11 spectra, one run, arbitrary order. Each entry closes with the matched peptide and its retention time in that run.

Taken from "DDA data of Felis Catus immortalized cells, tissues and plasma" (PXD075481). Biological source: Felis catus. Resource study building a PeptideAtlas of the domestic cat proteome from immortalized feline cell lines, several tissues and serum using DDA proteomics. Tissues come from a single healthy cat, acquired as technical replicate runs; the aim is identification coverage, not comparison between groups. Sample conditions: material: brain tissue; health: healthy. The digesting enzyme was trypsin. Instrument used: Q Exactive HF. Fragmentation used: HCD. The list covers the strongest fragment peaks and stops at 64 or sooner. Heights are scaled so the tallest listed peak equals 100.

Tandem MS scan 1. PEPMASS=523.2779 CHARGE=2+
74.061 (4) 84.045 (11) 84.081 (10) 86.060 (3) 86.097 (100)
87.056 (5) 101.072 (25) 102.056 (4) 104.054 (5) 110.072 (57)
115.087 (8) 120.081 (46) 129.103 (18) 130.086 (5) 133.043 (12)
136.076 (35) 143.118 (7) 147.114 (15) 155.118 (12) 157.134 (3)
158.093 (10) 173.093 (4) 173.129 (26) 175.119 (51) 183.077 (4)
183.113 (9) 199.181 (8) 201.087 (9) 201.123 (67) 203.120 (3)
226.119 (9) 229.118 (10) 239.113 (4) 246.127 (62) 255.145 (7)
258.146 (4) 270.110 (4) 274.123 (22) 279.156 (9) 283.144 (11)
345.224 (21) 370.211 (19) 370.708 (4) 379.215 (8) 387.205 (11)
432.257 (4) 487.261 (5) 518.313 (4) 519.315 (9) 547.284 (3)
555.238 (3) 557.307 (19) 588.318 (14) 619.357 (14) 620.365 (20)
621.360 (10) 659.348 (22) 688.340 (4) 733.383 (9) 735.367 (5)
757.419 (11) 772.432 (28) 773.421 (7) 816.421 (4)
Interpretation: C(cam)LLATGGTPR
Estimated confidence: 99%
What each peak is:
* 74.061 = imm T
* 86.097 = imm L/I
* 133.043 = a1
* 158.093 = y1-NH3
* 175.119 = y1
* 246.127 = a2
* 255.145 = y2-NH3
* 274.123 = b2
* 387.205 = b3
* 487.261 = y5
* 588.318 = y6
* 659.348 = y7
* 772.432 = y8
RT: 166.5 min

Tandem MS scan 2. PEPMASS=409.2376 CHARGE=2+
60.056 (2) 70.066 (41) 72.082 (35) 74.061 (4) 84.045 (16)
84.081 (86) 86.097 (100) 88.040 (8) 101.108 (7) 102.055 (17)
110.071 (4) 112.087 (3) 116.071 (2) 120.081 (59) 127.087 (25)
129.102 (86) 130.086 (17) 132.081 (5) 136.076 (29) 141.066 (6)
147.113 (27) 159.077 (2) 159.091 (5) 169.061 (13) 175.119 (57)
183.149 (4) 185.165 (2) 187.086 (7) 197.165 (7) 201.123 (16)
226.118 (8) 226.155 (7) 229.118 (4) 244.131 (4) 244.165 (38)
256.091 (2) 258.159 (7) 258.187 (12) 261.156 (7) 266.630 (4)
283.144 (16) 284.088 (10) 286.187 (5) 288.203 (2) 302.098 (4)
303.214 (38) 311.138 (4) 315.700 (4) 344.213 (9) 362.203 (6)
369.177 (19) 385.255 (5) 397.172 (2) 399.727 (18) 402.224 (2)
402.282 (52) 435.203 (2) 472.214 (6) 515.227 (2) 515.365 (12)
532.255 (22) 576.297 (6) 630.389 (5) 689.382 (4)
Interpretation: EGDIVKR selected as M+1
Estimated confidence: 90%
Other contenders: KIDVTNK [5%]
What each peak is, assuming the first:
* 72.082 = imm V
* 84.045 = imm E-H2O
* 84.081 = imm K-NH3
* 86.097 = imm L/I
* 88.040 = imm D
* 101.108 = imm K
* 102.055 = a1
* 112.087 = imm R-NH3
* 159.077 = a2
* 169.061 = b2-H2O
* 175.119 = y1
* 258.187 = y4 2+
* 284.088 = b3-H2O
* 286.187 = y2-NH3
* 302.098 = b3
* 303.214 = y2
* 315.700 = y5 2+
* 344.213 = y6 2+
* 385.255 = y3-NH3
* 397.172 = b4-H2O
* 399.727 = precursor-H2O 2+
* 402.282 = y3
* 515.365 = y4
* 630.389 = y5
RT: 179.3 min

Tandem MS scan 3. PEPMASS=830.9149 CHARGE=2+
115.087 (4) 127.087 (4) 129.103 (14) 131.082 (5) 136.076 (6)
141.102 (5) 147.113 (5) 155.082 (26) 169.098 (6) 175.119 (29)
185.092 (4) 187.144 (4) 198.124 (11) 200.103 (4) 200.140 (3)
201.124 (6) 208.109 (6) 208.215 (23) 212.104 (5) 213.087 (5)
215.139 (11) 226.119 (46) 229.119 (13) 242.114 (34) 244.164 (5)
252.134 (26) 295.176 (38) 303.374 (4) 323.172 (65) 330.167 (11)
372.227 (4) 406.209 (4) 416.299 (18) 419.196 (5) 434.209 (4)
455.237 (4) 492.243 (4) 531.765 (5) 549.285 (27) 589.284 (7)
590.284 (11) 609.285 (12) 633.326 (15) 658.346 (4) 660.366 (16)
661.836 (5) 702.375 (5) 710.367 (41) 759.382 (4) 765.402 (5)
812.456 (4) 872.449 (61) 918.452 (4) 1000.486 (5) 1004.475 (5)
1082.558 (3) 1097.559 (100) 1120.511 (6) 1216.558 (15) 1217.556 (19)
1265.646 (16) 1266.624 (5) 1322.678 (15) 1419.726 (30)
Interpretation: (ac)-AQPGPAPQPDEDLKR
Estimated confidence: 99%
What each peak is:
* 127.087 = int(PG-CO)
* 141.102 = int(PA-CO)
* 155.082 = int(PG)
* 169.098 = int(PA)
* 175.119 = y1
* 185.092 = int(PD-CO)
* 198.124 = int(QP-CO)
* 201.124 = int(DL-CO)
* 213.087 = int(PD)
* 226.119 = int(QP)
* 229.119 = int(DL)
* 242.114 = b2
* 252.134 = int(PGP)
* 323.172 = int(PQP)
* 416.299 = y3
* 492.243 = y8-NH3 2+
* 549.285 = y9 2+
* 633.326 = y11 2+
* 660.366 = y5
* 661.836 = y12 2+
* 710.367 = y13 2+
* 872.449 = y7
* 1097.559 = y9
* 1265.646 = y11
* 1322.678 = y12
* 1419.726 = y13
RT: 30.4 min

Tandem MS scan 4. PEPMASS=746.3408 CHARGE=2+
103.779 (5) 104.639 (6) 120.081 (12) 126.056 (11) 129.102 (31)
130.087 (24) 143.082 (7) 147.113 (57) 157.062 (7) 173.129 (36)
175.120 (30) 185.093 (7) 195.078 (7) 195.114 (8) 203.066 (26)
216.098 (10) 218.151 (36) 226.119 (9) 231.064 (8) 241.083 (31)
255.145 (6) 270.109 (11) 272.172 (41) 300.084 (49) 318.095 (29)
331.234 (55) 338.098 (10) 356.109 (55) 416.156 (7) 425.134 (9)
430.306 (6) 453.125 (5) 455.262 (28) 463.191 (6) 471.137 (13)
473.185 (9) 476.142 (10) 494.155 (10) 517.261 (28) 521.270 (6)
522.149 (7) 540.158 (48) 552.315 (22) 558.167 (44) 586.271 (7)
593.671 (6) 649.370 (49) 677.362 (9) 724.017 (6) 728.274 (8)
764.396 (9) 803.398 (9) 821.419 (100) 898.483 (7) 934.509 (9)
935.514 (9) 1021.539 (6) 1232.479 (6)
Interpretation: (pyro)-QEDDSLGSC(cam)SVLAK
Estimated confidence: 99%
What each peak is:
* 129.102 = y1-H2O
* 130.087 = y1-NH3
* 147.113 = y1
* 203.066 = int(DS)
* 218.151 = y2
* 231.064 = int(DD)
* 241.083 = b2
* 300.084 = int(DDS-H2O)
* 318.095 = int(DDS)
* 331.234 = y3
* 338.098 = b3-H2O
* 356.109 = b3
* 430.306 = y4
* 453.125 = b4-H2O
* 471.137 = b4
* 540.158 = b5-H2O
* 558.167 = b5
* 677.362 = y6
* 728.274 = b7
* 764.396 = y7
* 803.398 = y8-H2O
* 821.419 = y8
* 934.509 = y9
* 935.514 = y9 M+1
* 1021.539 = y10
RT: 74.3 min

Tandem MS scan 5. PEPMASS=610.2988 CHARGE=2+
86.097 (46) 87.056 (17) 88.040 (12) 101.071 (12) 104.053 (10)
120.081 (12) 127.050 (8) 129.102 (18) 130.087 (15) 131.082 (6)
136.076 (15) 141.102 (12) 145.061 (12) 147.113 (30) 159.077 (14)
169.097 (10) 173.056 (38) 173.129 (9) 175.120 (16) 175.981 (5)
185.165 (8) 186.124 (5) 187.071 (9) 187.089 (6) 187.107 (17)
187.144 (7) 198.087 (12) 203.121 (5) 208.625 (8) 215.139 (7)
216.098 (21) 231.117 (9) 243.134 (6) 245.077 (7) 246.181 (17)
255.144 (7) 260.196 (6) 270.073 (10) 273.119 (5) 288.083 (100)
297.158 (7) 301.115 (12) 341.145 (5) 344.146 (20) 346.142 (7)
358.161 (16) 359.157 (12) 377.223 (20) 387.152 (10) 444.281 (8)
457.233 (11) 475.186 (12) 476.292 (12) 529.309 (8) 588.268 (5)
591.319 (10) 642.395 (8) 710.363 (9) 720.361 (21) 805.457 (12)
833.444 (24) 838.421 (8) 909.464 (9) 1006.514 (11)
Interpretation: DGDVIEDVMVK
Estimated confidence: 99%
What each peak is:
* 86.097 = imm L/I
* 88.040 = a1
* 104.053 = imm M
* 129.102 = y1-H2O
* 130.087 = y1-NH3
* 145.061 = a2
* 147.113 = y1
* 173.056 = b2
* 203.121 = int(VM-CO)
* 215.139 = int(IE-CO)
* 231.117 = int(VM)
* 243.134 = int(IE)
* 245.077 = int(ED)
* 246.181 = y2
* 270.073 = b3-H2O
* 288.083 = b3
* 344.146 = int(EDV)
* 346.142 = int(DVM)
* 358.161 = int(IED)
* 359.157 = a4
* 377.223 = y3
* 387.152 = b4
* 457.233 = int(DVIE)
* 475.186 = int(EDVM)
* 476.292 = y4
* 591.319 = y5
* 720.361 = y6
* 833.444 = y7
RT: 172.6 min

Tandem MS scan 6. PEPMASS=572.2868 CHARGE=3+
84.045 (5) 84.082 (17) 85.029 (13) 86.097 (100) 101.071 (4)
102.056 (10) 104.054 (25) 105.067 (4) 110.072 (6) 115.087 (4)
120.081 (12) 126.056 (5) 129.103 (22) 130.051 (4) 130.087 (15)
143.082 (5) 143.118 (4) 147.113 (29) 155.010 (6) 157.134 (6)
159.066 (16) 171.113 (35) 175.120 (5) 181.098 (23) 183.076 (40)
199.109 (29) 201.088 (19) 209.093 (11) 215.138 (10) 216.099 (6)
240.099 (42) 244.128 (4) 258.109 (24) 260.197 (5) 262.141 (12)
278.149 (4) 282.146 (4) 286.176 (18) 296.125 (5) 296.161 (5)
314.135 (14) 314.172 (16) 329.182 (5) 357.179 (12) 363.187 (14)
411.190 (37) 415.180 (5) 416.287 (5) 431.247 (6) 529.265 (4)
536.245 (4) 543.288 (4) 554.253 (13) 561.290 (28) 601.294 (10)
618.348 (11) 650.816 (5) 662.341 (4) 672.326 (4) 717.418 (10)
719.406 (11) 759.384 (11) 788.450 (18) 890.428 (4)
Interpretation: (ac)-SALTPPTDMPTPTTDK
Estimated confidence: 99%
What each peak is:
* 84.082 = imm K-NH3
* 86.097 = imm L/I
* 102.056 = a1
* 104.054 = imm M
* 129.103 = y1-H2O
* 130.051 = b1
* 130.087 = y1-NH3
* 147.113 = y1
* 171.113 = int(TP-CO)
* 181.098 = int(TP-H2O)
* 183.076 = b2-H2O
* 199.109 = int(TP)
* 201.088 = b2
* 215.138 = int(LT)
* 244.128 = y2-H2O
* 262.141 = y2
* 286.176 = a3
* 296.125 = int(PTD-H2O)
* 296.161 = b3-H2O
* 314.135 = int(PTD)
* 314.172 = b3
* 363.187 = y3
* 411.190 = int(PPTD)
* 529.265 = y15 3+
* 561.290 = y5
* 650.816 = y12 2+
* 662.341 = y6
* 759.384 = y7
* 890.428 = y8
RT: 81.5 min

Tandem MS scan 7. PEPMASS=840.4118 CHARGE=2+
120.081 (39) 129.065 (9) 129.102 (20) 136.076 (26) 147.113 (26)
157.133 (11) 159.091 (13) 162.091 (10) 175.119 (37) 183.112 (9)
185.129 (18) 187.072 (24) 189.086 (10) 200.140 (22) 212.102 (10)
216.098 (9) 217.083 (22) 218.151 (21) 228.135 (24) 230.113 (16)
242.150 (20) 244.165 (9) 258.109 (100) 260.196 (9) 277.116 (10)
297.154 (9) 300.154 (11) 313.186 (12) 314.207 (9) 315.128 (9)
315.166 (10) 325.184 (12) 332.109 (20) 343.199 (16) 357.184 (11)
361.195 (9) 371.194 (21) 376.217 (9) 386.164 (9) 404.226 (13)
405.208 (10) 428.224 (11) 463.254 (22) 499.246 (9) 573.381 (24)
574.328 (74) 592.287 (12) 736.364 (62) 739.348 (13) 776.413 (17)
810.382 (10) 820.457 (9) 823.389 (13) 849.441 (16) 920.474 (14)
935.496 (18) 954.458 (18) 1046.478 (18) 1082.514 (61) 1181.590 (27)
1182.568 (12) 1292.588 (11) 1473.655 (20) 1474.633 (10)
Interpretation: ADALQVGASQFESSAAK
Estimated confidence: 99%
What each peak is:
* 120.081 = imm F
* 129.102 = y1-H2O
* 147.113 = y1
* 187.072 = b2
* 200.140 = y2-H2O
* 216.098 = int(GAS)
* 218.151 = y2
* 228.135 = int(VGA)
* 230.113 = a3
* 258.109 = b3
* 300.154 = int(DAL)
* 313.186 = int(ALQ)
* 315.166 = int(VGAS)
* 343.199 = a4
* 371.194 = b4
* 376.217 = y4
* 463.254 = y5
* 499.246 = b5
* 592.287 = y6
* 954.458 = y9
* 1082.514 = y11
* 1181.590 = y12
RT: 165.5 min

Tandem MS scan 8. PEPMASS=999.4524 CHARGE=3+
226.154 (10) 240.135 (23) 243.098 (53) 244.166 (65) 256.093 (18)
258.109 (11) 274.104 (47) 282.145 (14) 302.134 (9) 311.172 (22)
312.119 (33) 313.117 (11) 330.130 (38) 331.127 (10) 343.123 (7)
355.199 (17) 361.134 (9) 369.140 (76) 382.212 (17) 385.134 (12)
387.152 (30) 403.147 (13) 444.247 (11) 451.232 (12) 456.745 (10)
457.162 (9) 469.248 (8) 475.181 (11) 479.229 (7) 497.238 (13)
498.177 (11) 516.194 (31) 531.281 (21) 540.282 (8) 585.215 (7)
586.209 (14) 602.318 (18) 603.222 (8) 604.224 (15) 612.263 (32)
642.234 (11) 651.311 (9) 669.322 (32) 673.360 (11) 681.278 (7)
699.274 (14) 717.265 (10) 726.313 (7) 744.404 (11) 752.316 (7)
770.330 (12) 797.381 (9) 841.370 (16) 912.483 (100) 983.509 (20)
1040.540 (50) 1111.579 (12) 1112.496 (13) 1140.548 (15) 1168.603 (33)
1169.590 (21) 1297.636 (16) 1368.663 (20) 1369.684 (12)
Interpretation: (ac)-AESGESGGPPSSQDSAAAAEGAGAPAAAASAEPK
Estimated confidence: 99%
What each peak is:
* 226.154 = y2-H2O
* 240.135 = int(APA)
* 243.098 = b2
* 244.166 = y2
* 256.093 = int(ESG-H2O)
* 258.109 = int(AEG)
* 274.104 = int(ESG)
* 282.145 = int(PPS)
* 302.134 = a3
* 311.172 = int(APAA)
* 312.119 = b3-H2O
* 313.117 = int(SQD-H2O)
* 330.130 = b3
* 331.127 = int(SQD)
* 355.199 = y3-H2O
* 361.134 = int(SGES)
* 369.140 = b4-H2O
* 382.212 = int(PAAAA)
* 387.152 = b4
* 403.147 = int(ESGE)
* 444.247 = y4
* 456.745 = y10 2+
* 497.238 = int(PPSSQ)
* 498.177 = b5-H2O
* 516.194 = b5
* 531.281 = y5
* 585.215 = b6-H2O
* 602.318 = y6
* 603.222 = b6
* 612.263 = int(PPSSQD)
* 642.234 = b7-H2O
* 673.360 = y7
* 717.265 = b8
* 912.483 = y10
* 983.509 = y11
* 1040.540 = y12
* 1111.579 = y13
* 1140.548 = y26 2+
* 1168.603 = y14
* 1297.636 = y15
* 1368.663 = y16
RT: 59.9 min

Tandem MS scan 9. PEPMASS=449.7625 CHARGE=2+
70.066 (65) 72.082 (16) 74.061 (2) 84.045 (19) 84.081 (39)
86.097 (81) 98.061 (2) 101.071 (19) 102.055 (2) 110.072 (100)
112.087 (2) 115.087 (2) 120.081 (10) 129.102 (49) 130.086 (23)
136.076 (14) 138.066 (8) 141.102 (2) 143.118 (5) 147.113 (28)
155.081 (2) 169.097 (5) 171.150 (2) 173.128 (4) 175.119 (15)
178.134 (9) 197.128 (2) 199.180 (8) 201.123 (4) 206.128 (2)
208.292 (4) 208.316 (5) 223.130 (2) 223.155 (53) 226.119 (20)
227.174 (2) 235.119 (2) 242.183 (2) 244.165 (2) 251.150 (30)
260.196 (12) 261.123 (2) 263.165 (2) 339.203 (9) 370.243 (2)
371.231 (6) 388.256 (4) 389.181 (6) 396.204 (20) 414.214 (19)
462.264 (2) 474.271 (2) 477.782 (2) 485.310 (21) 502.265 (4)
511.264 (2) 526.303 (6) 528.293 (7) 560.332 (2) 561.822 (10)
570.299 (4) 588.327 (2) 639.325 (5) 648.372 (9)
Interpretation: HIYPQLK
Estimated confidence: 99%
What each peak is:
* 70.066 = imm P
* 84.045 = imm Q-NH3
* 84.081 = imm K-NH3
* 86.097 = imm L/I
* 101.071 = imm Q
* 110.072 = imm H
* 129.102 = y1-H2O
* 130.086 = y1-NH3
* 136.076 = imm Y
* 147.113 = y1
* 223.155 = a2
* 226.119 = int(PQ)
* 251.150 = b2
* 260.196 = y2
* 261.123 = int(YP)
* 339.203 = int(PQL)
* 370.243 = y3-H2O
* 371.231 = y3-NH3
* 388.256 = y3
* 389.181 = int(YPQ)
* 396.204 = b3-H2O
* 414.214 = b3
* 485.310 = y4
* 502.265 = int(IYPQ)
* 511.264 = b4
* 639.325 = b5
* 648.372 = y5
RT: 188.9 min

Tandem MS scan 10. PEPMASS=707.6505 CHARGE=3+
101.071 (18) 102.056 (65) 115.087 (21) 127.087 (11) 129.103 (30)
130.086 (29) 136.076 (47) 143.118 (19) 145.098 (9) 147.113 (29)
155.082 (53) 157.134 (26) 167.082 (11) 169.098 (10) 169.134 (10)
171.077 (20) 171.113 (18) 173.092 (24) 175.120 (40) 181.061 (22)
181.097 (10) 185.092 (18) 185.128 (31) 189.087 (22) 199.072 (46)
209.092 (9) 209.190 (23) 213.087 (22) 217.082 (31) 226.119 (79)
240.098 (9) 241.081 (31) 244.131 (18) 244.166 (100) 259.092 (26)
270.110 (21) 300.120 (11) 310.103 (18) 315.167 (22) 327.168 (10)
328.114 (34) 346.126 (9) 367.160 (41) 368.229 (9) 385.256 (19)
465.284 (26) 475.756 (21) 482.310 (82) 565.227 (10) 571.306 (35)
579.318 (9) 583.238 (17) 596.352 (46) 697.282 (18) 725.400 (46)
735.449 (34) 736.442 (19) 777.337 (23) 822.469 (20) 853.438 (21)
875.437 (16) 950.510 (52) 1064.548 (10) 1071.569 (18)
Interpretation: ESEEPGPDSENPQENPPLR
Estimated confidence: 99%
What each peak is:
* 101.071 = imm Q
* 102.056 = a1
* 175.120 = y1
* 189.087 = a2
* 199.072 = b2-H2O
* 217.082 = b2
* 270.110 = int(GPD)
* 300.120 = int(PDS)
* 328.114 = b3-H2O
* 346.126 = b3
* 367.160 = int(PGPD)
* 368.229 = y3-NH3
* 385.256 = y3
* 465.284 = y4-NH3
* 475.756 = y8 2+
* 482.310 = y4
* 583.238 = int(PGPDSE)
* 596.352 = y5
* 725.400 = y6
* 950.510 = y8
* 1064.548 = y9
RT: 32.0 min

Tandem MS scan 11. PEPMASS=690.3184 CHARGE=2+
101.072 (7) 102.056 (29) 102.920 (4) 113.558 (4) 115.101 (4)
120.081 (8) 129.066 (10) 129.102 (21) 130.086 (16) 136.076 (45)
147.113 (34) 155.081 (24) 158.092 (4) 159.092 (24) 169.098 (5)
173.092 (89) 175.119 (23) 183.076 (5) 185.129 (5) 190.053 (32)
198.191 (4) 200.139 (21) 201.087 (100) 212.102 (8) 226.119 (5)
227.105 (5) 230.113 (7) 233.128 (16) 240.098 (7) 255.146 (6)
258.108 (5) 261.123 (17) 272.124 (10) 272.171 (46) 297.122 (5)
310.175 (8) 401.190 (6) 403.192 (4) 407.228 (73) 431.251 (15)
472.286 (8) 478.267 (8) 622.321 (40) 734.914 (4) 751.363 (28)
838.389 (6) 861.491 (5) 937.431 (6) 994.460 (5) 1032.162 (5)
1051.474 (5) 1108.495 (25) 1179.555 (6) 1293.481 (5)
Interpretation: AEAGGGWEGSAPYK
Estimated confidence: 99%
What each peak is:
* 101.072 = int(AG-CO)
* 102.056 = imm E
* 129.066 = int(AG)
* 129.102 = y1-H2O
* 130.086 = y1-NH3
* 136.076 = imm Y
* 147.113 = y1
* 159.092 = imm W
* 169.098 = int(AP)
* 173.092 = a2
* 183.076 = b2-H2O
* 201.087 = b2
* 233.128 = int(PY-CO)
* 240.098 = int(EAG-H2O)
* 258.108 = int(EAG)
* 261.123 = int(PY)
* 272.124 = b3
* 310.175 = y2
* 407.228 = y3
* 478.267 = y4
* 622.321 = y6
* 751.363 = y7
* 937.431 = y8
* 994.460 = y9
* 1051.474 = y10
* 1108.495 = y11
* 1179.555 = y12
RT: 131.4 min